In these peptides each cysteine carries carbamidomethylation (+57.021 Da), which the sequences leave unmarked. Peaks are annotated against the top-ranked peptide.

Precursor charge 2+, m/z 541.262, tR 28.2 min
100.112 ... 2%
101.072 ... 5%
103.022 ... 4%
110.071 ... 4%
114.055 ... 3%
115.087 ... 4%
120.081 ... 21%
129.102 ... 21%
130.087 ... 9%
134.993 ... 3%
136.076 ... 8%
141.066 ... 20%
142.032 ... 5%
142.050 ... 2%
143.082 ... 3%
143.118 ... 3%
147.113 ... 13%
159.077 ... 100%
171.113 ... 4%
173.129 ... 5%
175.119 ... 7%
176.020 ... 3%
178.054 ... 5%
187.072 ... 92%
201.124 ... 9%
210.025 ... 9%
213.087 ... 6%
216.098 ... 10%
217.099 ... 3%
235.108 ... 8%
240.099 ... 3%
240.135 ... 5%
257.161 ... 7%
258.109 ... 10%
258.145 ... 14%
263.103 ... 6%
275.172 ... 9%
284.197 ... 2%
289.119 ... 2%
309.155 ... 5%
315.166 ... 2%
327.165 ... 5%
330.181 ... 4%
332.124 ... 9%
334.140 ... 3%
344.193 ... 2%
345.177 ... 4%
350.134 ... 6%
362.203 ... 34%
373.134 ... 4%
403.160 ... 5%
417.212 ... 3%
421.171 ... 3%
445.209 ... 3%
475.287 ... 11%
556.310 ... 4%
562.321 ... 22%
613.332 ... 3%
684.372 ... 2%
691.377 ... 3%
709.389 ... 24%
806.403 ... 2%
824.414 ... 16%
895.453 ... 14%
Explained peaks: 159.077 a2, 187.072 b2, 362.203 y3, 709.389 y6, 562.321 y5, 120.081 imm. F, 129.102 y1-H2O, 824.414 y7, 895.453 y8, 258.145 y2-NH3, 147.113 y1, 475.287 y4, 258.109 b3, 216.098 SQ internal, 201.124 SL internal, 332.124 DFS-H2O internal, 130.087 y1-NH3, 275.172 y2, 235.108 FS internal, 257.161 y2-H2O, 350.134 DFS internal, 263.103 DF internal, 173.129 SL-CO internal, 101.072 imm. Q, 373.134 b4, 115.087 AA-CO internal, 345.177 y3-NH3, 240.099 b3-H2O, 217.099 FS-H2O internal, 691.377 y6-H2O, 143.082 AA internal, 421.171 ADFS internal, 334.140 ADF internal, 344.193 y3-H2O, 806.403 y7-H2O
Top candidate: DAADFSLSQK (secure)
Cleavages seen: 8 of 9
Protein: Cilia- and flagella-associated protein 47 (CFAP47, Q6ZTR5)
Protein positions: 1911-1920
Taxon: Homo sapiens
Neutral mass: 1080.509 Da

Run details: The sample derives from Homo sapiens. Conditions of this sample: material: ejaculated spermatozoa. Protein cleavage by trypsin. Fragmentation method: HCD.